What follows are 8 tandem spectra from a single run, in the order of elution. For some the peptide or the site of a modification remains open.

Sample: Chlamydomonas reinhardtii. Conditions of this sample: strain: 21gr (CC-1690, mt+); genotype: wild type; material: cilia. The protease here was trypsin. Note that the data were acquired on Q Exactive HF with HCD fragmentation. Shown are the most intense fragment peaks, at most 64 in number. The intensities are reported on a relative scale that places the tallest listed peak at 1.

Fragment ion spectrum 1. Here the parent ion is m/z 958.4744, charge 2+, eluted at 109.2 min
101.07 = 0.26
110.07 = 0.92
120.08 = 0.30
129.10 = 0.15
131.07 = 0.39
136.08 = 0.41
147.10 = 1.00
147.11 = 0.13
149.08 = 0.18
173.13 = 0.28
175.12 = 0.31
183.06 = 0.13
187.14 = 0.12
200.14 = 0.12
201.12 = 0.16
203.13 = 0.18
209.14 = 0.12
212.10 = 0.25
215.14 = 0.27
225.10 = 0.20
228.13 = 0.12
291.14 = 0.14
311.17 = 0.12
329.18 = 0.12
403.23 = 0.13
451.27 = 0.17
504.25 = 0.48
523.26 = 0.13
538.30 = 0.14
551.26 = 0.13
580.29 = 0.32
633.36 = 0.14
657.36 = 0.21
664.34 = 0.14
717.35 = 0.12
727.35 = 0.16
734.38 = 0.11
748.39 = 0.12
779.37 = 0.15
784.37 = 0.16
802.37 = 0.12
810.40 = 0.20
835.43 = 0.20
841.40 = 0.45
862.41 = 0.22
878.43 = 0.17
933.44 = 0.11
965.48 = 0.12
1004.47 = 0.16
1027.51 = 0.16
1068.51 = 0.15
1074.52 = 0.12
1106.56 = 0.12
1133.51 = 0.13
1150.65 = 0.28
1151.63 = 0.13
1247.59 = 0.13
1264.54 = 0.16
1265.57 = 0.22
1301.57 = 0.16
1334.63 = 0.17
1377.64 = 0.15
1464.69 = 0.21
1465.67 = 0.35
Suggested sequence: TLVHSLMEAATAADGAGGSR as its M+1 isotope
Est. probability: 0.99
Mods: none | Monoisotopic mass: 1913.9265 Da | Intensity explained: 27% | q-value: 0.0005
Marked peaks:
101.07 = 0.26 = ?
110.07 = 0.92 = Imm-H
120.08 = 0.30 = ?
129.10 = 0.15 = ?
131.07 = 0.39 = ?
136.08 = 0.41 = ?
147.10 = 1.00 = ?
147.11 = 0.13 = ?
149.08 = 0.18 = ?
173.13 = 0.28 = ?
175.12 = 0.31 = y1
183.06 = 0.13 = ?
187.14 = 0.12 = a2
200.14 = 0.12 = ?
201.12 = 0.16 = ?
203.13 = 0.18 = ?
209.14 = 0.12 = ?
212.10 = 0.25 = ?
215.14 = 0.27 = b2
225.10 = 0.20 = ?
228.13 = 0.12 = ?
291.14 = 0.14 = ?
311.17 = 0.12 = ?
329.18 = 0.12 = ?
403.23 = 0.13 = ?
451.27 = 0.17 = b4
504.25 = 0.48 = y6
523.26 = 0.13 = ?
538.30 = 0.14 = b5
551.26 = 0.13 = ?
580.29 = 0.32 = ?
633.36 = 0.14 = b6-H2O
657.36 = 0.21 = ?
664.34 = 0.14 = ?
717.35 = 0.12 = ?
727.35 = 0.16 = ?
734.38 = 0.11 = ?
748.39 = 0.12 = ?
779.37 = 0.15 = ?
784.37 = 0.16 = ?
802.37 = 0.12 = ?
810.40 = 0.20 = ?
835.43 = 0.20 = ?
841.40 = 0.45 = ?
862.41 = 0.22 = y10
878.43 = 0.17 = ?
933.44 = 0.11 = y11
965.48 = 0.12 = ?
1004.47 = 0.16 = y12
1027.51 = 0.16 = ?
1068.51 = 0.15 = ?
1074.52 = 0.12 = ?
1106.56 = 0.12 = ?
1133.51 = 0.13 = y13
1150.65 = 0.28 = ?
1151.63 = 0.13 = ?
1247.59 = 0.13 = ?
1264.54 = 0.16 = y14
1265.57 = 0.22 = ?
1301.57 = 0.16 = ?
1334.63 = 0.17 = ?
1377.64 = 0.15 = y15
1464.69 = 0.21 = y16
1465.67 = 0.35 = ?

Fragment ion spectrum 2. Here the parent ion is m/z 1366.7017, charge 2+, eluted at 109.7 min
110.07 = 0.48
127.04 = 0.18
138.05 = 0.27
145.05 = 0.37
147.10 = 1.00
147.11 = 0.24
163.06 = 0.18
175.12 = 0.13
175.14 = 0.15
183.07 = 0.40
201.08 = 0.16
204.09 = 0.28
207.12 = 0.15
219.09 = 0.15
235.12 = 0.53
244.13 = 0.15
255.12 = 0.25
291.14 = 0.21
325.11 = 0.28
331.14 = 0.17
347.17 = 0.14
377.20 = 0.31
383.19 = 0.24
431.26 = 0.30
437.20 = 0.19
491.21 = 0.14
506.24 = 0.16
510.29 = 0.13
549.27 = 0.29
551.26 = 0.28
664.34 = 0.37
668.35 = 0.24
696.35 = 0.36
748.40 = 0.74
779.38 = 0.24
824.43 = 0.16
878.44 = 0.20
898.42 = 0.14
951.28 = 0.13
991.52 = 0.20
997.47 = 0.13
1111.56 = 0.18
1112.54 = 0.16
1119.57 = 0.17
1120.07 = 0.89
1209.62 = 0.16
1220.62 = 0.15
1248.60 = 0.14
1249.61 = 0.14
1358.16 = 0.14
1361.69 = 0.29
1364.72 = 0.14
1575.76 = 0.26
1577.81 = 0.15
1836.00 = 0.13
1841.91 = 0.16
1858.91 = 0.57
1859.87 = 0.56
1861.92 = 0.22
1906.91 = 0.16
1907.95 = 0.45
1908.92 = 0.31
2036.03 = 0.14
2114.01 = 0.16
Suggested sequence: LSNPHFKPEVAAQTTLVN(+0.98)FC(+57.02)VTEK as its M+1 isotope
Est. probability: 0.40
Also possible: other - 0.60
Marked peaks:
110.07 = 0.48 = Imm-H
127.04 = 0.18 = ?
138.05 = 0.27 = ?
145.05 = 0.37 = ?
147.10 = 1.00 = ?
147.11 = 0.24 = y1
163.06 = 0.18 = ?
175.12 = 0.13 = ?
175.14 = 0.15 = ?
183.07 = 0.40 = ?
201.08 = 0.16 = ?
204.09 = 0.28 = ?
207.12 = 0.15 = ?
219.09 = 0.15 = ?
235.12 = 0.53 = ?
244.13 = 0.15 = ?
255.12 = 0.25 = ?
291.14 = 0.21 = ?
325.11 = 0.28 = ?
331.14 = 0.17 = ?
347.17 = 0.14 = ?
377.20 = 0.31 = y3
383.19 = 0.24 = ?
431.26 = 0.30 = ?
437.20 = 0.19 = ?
491.21 = 0.14 = ?
506.24 = 0.16 = ?
510.29 = 0.13 = ?
549.27 = 0.29 = b5
551.26 = 0.28 = ?
664.34 = 0.37 = ?
668.35 = 0.24 = a6
696.35 = 0.36 = b6
748.40 = 0.74 = ?
779.38 = 0.24 = ?
824.43 = 0.16 = b7
878.44 = 0.20 = ?
898.42 = 0.14 = ?
951.28 = 0.13 = ?
991.52 = 0.20 = ?
997.47 = 0.13 = y8
1111.56 = 0.18 = ?
1112.54 = 0.16 = ?
1119.57 = 0.17 = b20-H2O 2+
1120.07 = 0.89 = b20-H2O 2+ isotope
1209.62 = 0.16 = ?
1220.62 = 0.15 = b11
1248.60 = 0.14 = ?
1249.61 = 0.14 = ?
1358.16 = 0.14 = ?
1361.69 = 0.29 = ?
1364.72 = 0.14 = ?
1575.76 = 0.26 = ?
1577.81 = 0.15 = ?
1836.00 = 0.13 = ?
1841.91 = 0.16 = ?
1858.91 = 0.57 = ?
1859.87 = 0.56 = ?
1861.92 = 0.22 = ?
1906.91 = 0.16 = ?
1907.95 = 0.45 = y17
1908.92 = 0.31 = ?
2036.03 = 0.14 = y18
2114.01 = 0.16 = ?

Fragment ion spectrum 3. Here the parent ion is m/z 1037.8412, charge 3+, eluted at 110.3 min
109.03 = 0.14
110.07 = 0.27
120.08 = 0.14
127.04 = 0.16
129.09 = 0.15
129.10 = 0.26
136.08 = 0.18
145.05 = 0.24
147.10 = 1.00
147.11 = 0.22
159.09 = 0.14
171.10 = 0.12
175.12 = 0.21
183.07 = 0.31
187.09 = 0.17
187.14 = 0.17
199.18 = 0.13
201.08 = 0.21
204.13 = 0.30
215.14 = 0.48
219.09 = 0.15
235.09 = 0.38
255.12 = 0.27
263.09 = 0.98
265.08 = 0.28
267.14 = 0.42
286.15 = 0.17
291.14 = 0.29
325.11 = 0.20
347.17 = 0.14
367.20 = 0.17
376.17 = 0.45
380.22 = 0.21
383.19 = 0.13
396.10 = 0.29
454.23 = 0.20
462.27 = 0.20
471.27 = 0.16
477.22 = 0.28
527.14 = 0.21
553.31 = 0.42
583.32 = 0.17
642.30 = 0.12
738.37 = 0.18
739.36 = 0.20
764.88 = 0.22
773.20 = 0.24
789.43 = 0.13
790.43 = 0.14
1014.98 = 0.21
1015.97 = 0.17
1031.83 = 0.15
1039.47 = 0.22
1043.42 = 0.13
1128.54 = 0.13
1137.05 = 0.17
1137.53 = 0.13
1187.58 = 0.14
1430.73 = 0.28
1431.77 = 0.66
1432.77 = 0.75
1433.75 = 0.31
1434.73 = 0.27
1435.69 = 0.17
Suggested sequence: REPGLPHLQHFTDQQEDMLVGLN(+0.98)SYGK as its M+1 isotope
Est. probability: 0.85
Also possible: other - 0.15
Mods: deamidation on N23 | Monoisotopic mass: 3109.4927 Da | Intensity explained: 22%
Marked peaks:
109.03 = 0.14 = ?
110.07 = 0.27 = Imm-H
120.08 = 0.14 = Imm-F
127.04 = 0.16 = ?
129.09 = 0.15 = ?
129.10 = 0.26 = y1-H2O
136.08 = 0.18 = Imm-Y
145.05 = 0.24 = ?
147.10 = 1.00 = ?
147.11 = 0.22 = y1
159.09 = 0.14 = ?
171.10 = 0.12 = ?
175.12 = 0.21 = ?
183.07 = 0.31 = ?
187.09 = 0.17 = ?
187.14 = 0.17 = ?
199.18 = 0.13 = ?
201.08 = 0.21 = ?
204.13 = 0.30 = y2
215.14 = 0.48 = ?
219.09 = 0.15 = ?
235.09 = 0.38 = ?
255.12 = 0.27 = ?
263.09 = 0.98 = ?
265.08 = 0.28 = ?
267.14 = 0.42 = ?
286.15 = 0.17 = b2
291.14 = 0.29 = ?
325.11 = 0.20 = ?
347.17 = 0.14 = ?
367.20 = 0.17 = y3
376.17 = 0.45 = ?
380.22 = 0.21 = ?
383.19 = 0.13 = ?
396.10 = 0.29 = ?
454.23 = 0.20 = y4
462.27 = 0.20 = ?
471.27 = 0.16 = ?
477.22 = 0.28 = ?
527.14 = 0.21 = ?
553.31 = 0.42 = b5
583.32 = 0.17 = b10 2+
642.30 = 0.12 = ?
738.37 = 0.18 = ?
739.36 = 0.20 = y7
764.88 = 0.22 = b13 2+
773.20 = 0.24 = ?
789.43 = 0.13 = ?
790.43 = 0.14 = ?
1014.98 = 0.21 = b17 2+
1015.97 = 0.17 = ?
1031.83 = 0.15 = p-NH3 3+
1039.47 = 0.22 = ?
1043.42 = 0.13 = ?
1128.54 = 0.13 = b19-NH3 2+
1137.05 = 0.17 = b19 2+
1137.53 = 0.13 = ?
1187.58 = 0.14 = ?
1430.73 = 0.28 = ?
1431.77 = 0.66 = ?
1432.77 = 0.75 = ?
1433.75 = 0.31 = ?
1434.73 = 0.27 = ?
1435.69 = 0.17 = ?

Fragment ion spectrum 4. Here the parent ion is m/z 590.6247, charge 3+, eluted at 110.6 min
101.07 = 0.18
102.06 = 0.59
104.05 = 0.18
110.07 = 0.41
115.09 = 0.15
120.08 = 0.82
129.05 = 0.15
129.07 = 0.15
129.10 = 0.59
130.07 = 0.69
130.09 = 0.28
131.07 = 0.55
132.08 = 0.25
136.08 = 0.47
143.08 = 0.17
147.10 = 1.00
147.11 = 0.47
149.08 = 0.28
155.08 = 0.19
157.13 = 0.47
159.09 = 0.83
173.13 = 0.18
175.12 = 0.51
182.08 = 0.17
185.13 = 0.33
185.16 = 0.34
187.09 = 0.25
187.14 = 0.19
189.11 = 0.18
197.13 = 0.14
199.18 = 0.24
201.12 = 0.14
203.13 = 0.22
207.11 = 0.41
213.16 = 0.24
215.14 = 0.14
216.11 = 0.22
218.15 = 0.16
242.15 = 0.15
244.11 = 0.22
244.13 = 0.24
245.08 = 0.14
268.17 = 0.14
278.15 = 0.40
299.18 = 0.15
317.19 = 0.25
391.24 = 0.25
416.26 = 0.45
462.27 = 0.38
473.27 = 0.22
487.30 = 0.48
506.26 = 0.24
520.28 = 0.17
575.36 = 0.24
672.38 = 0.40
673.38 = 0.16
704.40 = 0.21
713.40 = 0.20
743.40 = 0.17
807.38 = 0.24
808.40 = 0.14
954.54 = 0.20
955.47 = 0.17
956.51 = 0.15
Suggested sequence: KDYVWDEEEIALMK as its M+1 isotope
Est. probability: 0.99
Mods: none | Monoisotopic mass: 1767.8389 Da | Intensity explained: 28% | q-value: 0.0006
Marked peaks:
101.07 = 0.18 = ?
102.06 = 0.59 = Imm-E
104.05 = 0.18 = Imm-M
110.07 = 0.41 = ?
115.09 = 0.15 = ?
120.08 = 0.82 = ?
129.05 = 0.15 = ?
129.07 = 0.15 = ?
129.10 = 0.59 = y1-H2O
130.07 = 0.69 = ?
130.09 = 0.28 = y1-NH3
131.07 = 0.55 = ?
132.08 = 0.25 = ?
136.08 = 0.47 = Imm-Y
143.08 = 0.17 = ?
147.10 = 1.00 = ?
147.11 = 0.47 = y1
149.08 = 0.28 = ?
155.08 = 0.19 = ?
157.13 = 0.47 = ?
159.09 = 0.83 = Imm-W
173.13 = 0.18 = ?
175.12 = 0.51 = ?
182.08 = 0.17 = ?
185.13 = 0.33 = ?
185.16 = 0.34 = ?
187.09 = 0.25 = ?
187.14 = 0.19 = ?
189.11 = 0.18 = ?
197.13 = 0.14 = ?
199.18 = 0.24 = ?
201.12 = 0.14 = ?
203.13 = 0.22 = ?
207.11 = 0.41 = ?
213.16 = 0.24 = ?
215.14 = 0.14 = ?
216.11 = 0.22 = ?
218.15 = 0.16 = ?
242.15 = 0.15 = ?
244.11 = 0.22 = ?
244.13 = 0.24 = b2
245.08 = 0.14 = ?
268.17 = 0.14 = ?
278.15 = 0.40 = y2
299.18 = 0.15 = ?
317.19 = 0.25 = ?
391.24 = 0.25 = y3
416.26 = 0.45 = ?
462.27 = 0.38 = y4
473.27 = 0.22 = ?
487.30 = 0.48 = ?
506.26 = 0.24 = b4
520.28 = 0.17 = ?
575.36 = 0.24 = y5
672.38 = 0.40 = ?
673.38 = 0.16 = ?
704.40 = 0.21 = y6
713.40 = 0.20 = ?
743.40 = 0.17 = ?
807.38 = 0.24 = ?
808.40 = 0.14 = ?
954.54 = 0.20 = ?
955.47 = 0.17 = ?
956.51 = 0.15 = ?

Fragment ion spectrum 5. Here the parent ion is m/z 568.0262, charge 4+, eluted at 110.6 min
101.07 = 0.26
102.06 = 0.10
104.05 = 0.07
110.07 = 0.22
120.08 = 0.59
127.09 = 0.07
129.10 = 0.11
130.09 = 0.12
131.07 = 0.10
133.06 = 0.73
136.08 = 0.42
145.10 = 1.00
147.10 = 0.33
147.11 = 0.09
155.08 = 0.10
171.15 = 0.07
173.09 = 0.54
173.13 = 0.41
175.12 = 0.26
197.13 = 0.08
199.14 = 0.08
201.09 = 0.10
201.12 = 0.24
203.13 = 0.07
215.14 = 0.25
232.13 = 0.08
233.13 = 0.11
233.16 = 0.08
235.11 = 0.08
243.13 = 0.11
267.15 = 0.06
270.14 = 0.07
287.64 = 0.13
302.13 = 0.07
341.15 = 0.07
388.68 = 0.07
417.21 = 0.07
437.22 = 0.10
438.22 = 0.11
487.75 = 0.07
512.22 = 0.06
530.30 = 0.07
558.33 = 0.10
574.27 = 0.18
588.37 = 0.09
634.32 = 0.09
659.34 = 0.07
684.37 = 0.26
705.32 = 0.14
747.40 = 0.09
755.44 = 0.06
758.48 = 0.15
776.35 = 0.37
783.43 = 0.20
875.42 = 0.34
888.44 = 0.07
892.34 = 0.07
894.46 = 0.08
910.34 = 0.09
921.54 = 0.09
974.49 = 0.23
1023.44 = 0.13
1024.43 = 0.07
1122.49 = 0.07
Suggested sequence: TAEATSHDGPDLVVVAMHFDR as its M+1 isotope
Est. probability: 0.90
Mods: none | Monoisotopic mass: 2267.0641 Da | Intensity explained: 46% | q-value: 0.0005
Marked peaks:
101.07 = 0.26 = ?
102.06 = 0.10 = Imm-E
104.05 = 0.07 = Imm-M
110.07 = 0.22 = Imm-H
120.08 = 0.59 = Imm-F
127.09 = 0.07 = ?
129.10 = 0.11 = ?
130.09 = 0.12 = ?
131.07 = 0.10 = ?
133.06 = 0.73 = ?
136.08 = 0.42 = ?
145.10 = 1.00 = a2
147.10 = 0.33 = ?
147.11 = 0.09 = ?
155.08 = 0.10 = b2-H2O
171.15 = 0.07 = internal-VV-CO
173.09 = 0.54 = b2
173.13 = 0.41 = ?
175.12 = 0.26 = y1
197.13 = 0.08 = ?
199.14 = 0.08 = internal-VV
201.09 = 0.10 = internal-AE
201.12 = 0.24 = ?
203.13 = 0.07 = ?
215.14 = 0.25 = ?
232.13 = 0.08 = ?
233.13 = 0.11 = ?
233.16 = 0.08 = ?
235.11 = 0.08 = ?
243.13 = 0.11 = ?
267.15 = 0.06 = ?
270.14 = 0.07 = ?
287.64 = 0.13 = y4 2+
302.13 = 0.07 = b3
341.15 = 0.07 = ?
388.68 = 0.07 = y6 2+
417.21 = 0.07 = ?
437.22 = 0.10 = y3
438.22 = 0.11 = y7 2+
487.75 = 0.07 = y8 2+
512.22 = 0.06 = ?
530.30 = 0.07 = ?
558.33 = 0.10 = ?
574.27 = 0.18 = y4
588.37 = 0.09 = ?
634.32 = 0.09 = ?
659.34 = 0.07 = ?
684.37 = 0.26 = ?
705.32 = 0.14 = y5
747.40 = 0.09 = ?
755.44 = 0.06 = ?
758.48 = 0.15 = ?
776.35 = 0.37 = y6
783.43 = 0.20 = ?
875.42 = 0.34 = y7
888.44 = 0.07 = ?
892.34 = 0.07 = ?
894.46 = 0.08 = ?
910.34 = 0.09 = ?
921.54 = 0.09 = ?
974.49 = 0.23 = y8
1023.44 = 0.13 = ?
1024.43 = 0.07 = ?
1122.49 = 0.07 = ?

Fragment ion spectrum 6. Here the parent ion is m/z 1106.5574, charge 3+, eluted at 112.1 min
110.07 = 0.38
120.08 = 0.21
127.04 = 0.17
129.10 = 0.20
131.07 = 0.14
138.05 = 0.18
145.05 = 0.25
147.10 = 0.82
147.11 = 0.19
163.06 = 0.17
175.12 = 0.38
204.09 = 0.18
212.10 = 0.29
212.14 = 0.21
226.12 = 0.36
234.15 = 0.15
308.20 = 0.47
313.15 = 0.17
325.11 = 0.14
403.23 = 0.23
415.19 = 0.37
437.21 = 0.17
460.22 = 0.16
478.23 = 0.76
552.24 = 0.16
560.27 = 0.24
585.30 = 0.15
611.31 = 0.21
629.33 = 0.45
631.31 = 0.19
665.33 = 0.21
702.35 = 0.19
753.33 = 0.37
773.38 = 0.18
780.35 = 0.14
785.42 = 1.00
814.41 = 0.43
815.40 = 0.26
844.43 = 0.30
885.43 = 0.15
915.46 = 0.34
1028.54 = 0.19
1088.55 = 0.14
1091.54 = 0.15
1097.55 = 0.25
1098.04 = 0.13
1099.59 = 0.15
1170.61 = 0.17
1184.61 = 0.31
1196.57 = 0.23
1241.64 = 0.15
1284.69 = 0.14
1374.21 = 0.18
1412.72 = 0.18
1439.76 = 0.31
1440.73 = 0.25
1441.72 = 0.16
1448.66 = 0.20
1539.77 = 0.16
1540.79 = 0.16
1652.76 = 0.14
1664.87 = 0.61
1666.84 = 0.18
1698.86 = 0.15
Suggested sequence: HEFGPANPGAAGATTTTAPQPTAAALAAAAAGAAGER as its M+1 isotope
Est. probability: 0.90
Mods: none | Monoisotopic mass: 3315.6232 Da | Intensity explained: 35% | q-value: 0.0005
Marked peaks:
110.07 = 0.38 = Imm-H
120.08 = 0.21 = Imm-F
127.04 = 0.17 = ?
129.10 = 0.20 = ?
131.07 = 0.14 = ?
138.05 = 0.18 = ?
145.05 = 0.25 = ?
147.10 = 0.82 = ?
147.11 = 0.19 = ?
163.06 = 0.17 = ?
175.12 = 0.38 = y1
204.09 = 0.18 = ?
212.10 = 0.29 = ?
212.14 = 0.21 = ?
226.12 = 0.36 = internal-GPA
234.15 = 0.15 = ?
308.20 = 0.47 = ?
313.15 = 0.17 = ?
325.11 = 0.14 = ?
403.23 = 0.23 = ?
415.19 = 0.37 = y4-NH3
437.21 = 0.17 = internal-PANPG
460.22 = 0.16 = ?
478.23 = 0.76 = ?
552.24 = 0.16 = ?
560.27 = 0.24 = y6
585.30 = 0.15 = ?
611.31 = 0.21 = ?
629.33 = 0.45 = ?
631.31 = 0.19 = y7
665.33 = 0.21 = ?
702.35 = 0.19 = y8
753.33 = 0.37 = b7
773.38 = 0.18 = y9
780.35 = 0.14 = ?
785.42 = 1.00 = ?
814.41 = 0.43 = ?
815.40 = 0.26 = ?
844.43 = 0.30 = y10
885.43 = 0.15 = ?
915.46 = 0.34 = y11
1028.54 = 0.19 = y12
1088.55 = 0.14 = ?
1091.54 = 0.15 = ?
1097.55 = 0.25 = y25-NH3 2+
1098.04 = 0.13 = ?
1099.59 = 0.15 = y13
1170.61 = 0.17 = y14
1184.61 = 0.31 = ?
1196.57 = 0.23 = ?
1241.64 = 0.15 = y15
1284.69 = 0.14 = ?
1374.21 = 0.18 = ?
1412.72 = 0.18 = ?
1439.76 = 0.31 = y17
1440.73 = 0.25 = ?
1441.72 = 0.16 = ?
1448.66 = 0.20 = ?
1539.77 = 0.16 = ?
1540.79 = 0.16 = ?
1652.76 = 0.14 = b18
1664.87 = 0.61 = y19
1666.84 = 0.18 = ?
1698.86 = 0.15 = ?

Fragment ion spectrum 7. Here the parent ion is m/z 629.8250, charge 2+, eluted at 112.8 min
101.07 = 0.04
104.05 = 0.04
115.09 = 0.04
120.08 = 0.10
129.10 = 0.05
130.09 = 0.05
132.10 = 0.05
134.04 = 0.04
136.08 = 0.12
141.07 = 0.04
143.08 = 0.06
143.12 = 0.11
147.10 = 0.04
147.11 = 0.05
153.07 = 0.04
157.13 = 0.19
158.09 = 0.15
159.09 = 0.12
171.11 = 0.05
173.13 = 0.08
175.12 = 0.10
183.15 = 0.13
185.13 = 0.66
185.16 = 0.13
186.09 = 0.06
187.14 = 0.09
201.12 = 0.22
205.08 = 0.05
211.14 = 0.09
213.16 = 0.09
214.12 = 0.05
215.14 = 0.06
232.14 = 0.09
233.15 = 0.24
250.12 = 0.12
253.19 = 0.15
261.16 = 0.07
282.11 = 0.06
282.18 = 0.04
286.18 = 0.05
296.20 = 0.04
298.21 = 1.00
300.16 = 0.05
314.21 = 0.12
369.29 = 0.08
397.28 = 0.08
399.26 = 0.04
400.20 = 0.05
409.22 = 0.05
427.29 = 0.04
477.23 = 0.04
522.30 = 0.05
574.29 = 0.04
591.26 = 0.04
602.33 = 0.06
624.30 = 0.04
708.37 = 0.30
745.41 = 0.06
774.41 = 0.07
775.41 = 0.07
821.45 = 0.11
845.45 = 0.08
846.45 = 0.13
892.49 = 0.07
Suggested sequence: DSPLASLLNDGR as its M+1 isotope
Est. probability: 0.70
Also possible: AAAEAAAAEAEKR - 0.10; other - 0.20
Marked peaks for the leading candidate:
101.07 = 0.04 = ?
104.05 = 0.04 = ?
115.09 = 0.04 = ?
120.08 = 0.10 = ?
129.10 = 0.05 = ?
130.09 = 0.05 = ?
132.10 = 0.05 = ?
134.04 = 0.04 = ?
136.08 = 0.12 = ?
141.07 = 0.04 = ?
143.08 = 0.06 = ?
143.12 = 0.11 = ?
147.10 = 0.04 = ?
147.11 = 0.05 = ?
153.07 = 0.04 = ?
157.13 = 0.19 = ?
158.09 = 0.15 = y1-NH3
159.09 = 0.12 = ?
171.11 = 0.05 = ?
173.13 = 0.08 = ?
175.12 = 0.10 = y1
183.15 = 0.13 = ?
185.13 = 0.66 = ?
185.16 = 0.13 = ?
186.09 = 0.06 = ?
187.14 = 0.09 = ?
201.12 = 0.22 = ?
205.08 = 0.05 = ?
211.14 = 0.09 = ?
213.16 = 0.09 = ?
214.12 = 0.05 = ?
215.14 = 0.06 = ?
232.14 = 0.09 = y2
233.15 = 0.24 = ?
250.12 = 0.12 = ?
253.19 = 0.15 = ?
261.16 = 0.07 = ?
282.11 = 0.06 = b3-H2O
282.18 = 0.04 = ?
286.18 = 0.05 = ?
296.20 = 0.04 = ?
298.21 = 1.00 = ?
300.16 = 0.05 = ?
314.21 = 0.12 = ?
369.29 = 0.08 = ?
397.28 = 0.08 = ?
399.26 = 0.04 = ?
400.20 = 0.05 = ?
409.22 = 0.05 = ?
427.29 = 0.04 = ?
477.23 = 0.04 = ?
522.30 = 0.05 = ?
574.29 = 0.04 = y5
591.26 = 0.04 = ?
602.33 = 0.06 = ?
624.30 = 0.04 = ?
708.37 = 0.30 = ?
745.41 = 0.06 = ?
774.41 = 0.07 = y7
775.41 = 0.07 = y7 isotope
821.45 = 0.11 = ?
845.45 = 0.08 = y8
846.45 = 0.13 = y8 isotope
892.49 = 0.07 = ?

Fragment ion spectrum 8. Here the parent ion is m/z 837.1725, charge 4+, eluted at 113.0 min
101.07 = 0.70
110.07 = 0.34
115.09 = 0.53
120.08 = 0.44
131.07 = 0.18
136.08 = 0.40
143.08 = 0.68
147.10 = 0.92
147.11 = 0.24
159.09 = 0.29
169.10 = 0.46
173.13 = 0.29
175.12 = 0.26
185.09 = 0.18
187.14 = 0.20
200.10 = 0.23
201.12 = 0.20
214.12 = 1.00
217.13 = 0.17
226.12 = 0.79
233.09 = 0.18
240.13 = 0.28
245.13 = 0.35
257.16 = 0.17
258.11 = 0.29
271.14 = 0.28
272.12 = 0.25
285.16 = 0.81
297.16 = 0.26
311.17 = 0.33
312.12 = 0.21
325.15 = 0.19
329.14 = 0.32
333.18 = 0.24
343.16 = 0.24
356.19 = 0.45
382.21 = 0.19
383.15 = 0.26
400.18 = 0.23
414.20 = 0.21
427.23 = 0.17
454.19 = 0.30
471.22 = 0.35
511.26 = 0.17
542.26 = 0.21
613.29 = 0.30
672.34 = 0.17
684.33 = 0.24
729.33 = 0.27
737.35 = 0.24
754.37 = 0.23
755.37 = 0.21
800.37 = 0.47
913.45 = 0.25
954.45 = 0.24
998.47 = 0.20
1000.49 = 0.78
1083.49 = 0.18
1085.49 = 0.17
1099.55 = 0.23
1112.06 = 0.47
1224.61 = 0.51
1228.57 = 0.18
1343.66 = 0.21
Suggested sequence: AAQEAAAAAAAPQPGPHVAFSSPFVSLAC(+57.02)HVGEK as its M+1 isotope
Est. probability: 0.99
Mods: carbamidomethylation on C29 | Monoisotopic mass: 3343.6408 Da | Intensity explained: 73% | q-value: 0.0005
Marked peaks:
101.07 = 0.70 = Imm-Q
110.07 = 0.34 = Imm-H
115.09 = 0.53 = a2
120.08 = 0.44 = Imm-F
131.07 = 0.18 = ?
136.08 = 0.40 = ?
143.08 = 0.68 = b2
147.10 = 0.92 = ?
147.11 = 0.24 = y1
159.09 = 0.29 = ?
169.10 = 0.46 = internal-AP
173.13 = 0.29 = internal-SL-CO
175.12 = 0.26 = ?
185.09 = 0.18 = internal-SP
187.14 = 0.20 = ?
200.10 = 0.23 = internal-AQ
201.12 = 0.20 = internal-SL
214.12 = 1.00 = internal-AAA
217.13 = 0.17 = internal-PF-CO
226.12 = 0.79 = internal-PQ
233.09 = 0.18 = ?
240.13 = 0.28 = internal-AAP
245.13 = 0.35 = internal-PF
257.16 = 0.17 = ?
258.11 = 0.29 = internal-QE
271.14 = 0.28 = b3
272.12 = 0.25 = internal-EAA
285.16 = 0.81 = y5 2+
297.16 = 0.26 = internal-APQ
311.17 = 0.33 = internal-AAAP
312.12 = 0.21 = ?
325.15 = 0.19 = ?
329.14 = 0.32 = internal-AQE
333.18 = 0.24 = y3
343.16 = 0.24 = internal-EAAA
356.19 = 0.45 = ?
382.21 = 0.19 = ?
383.15 = 0.26 = b4-NH3
400.18 = 0.23 = b4
414.20 = 0.21 = ?
427.23 = 0.17 = ?
454.19 = 0.30 = b5-NH3
471.22 = 0.35 = b5
511.26 = 0.17 = ?
542.26 = 0.21 = b6
613.29 = 0.30 = b7
672.34 = 0.17 = y12 2+
684.33 = 0.24 = b8
729.33 = 0.27 = y6
737.35 = 0.24 = ?
754.37 = 0.23 = ?
755.37 = 0.21 = b9
800.37 = 0.47 = y7
913.45 = 0.25 = y8
954.45 = 0.24 = ?
998.47 = 0.20 = ?
1000.49 = 0.78 = y9
1083.49 = 0.18 = ?
1085.49 = 0.17 = ?
1099.55 = 0.23 = y10
1112.06 = 0.47 = y21 2+
1224.61 = 0.51 = y23 2+
1228.57 = 0.18 = ?
1343.66 = 0.21 = y12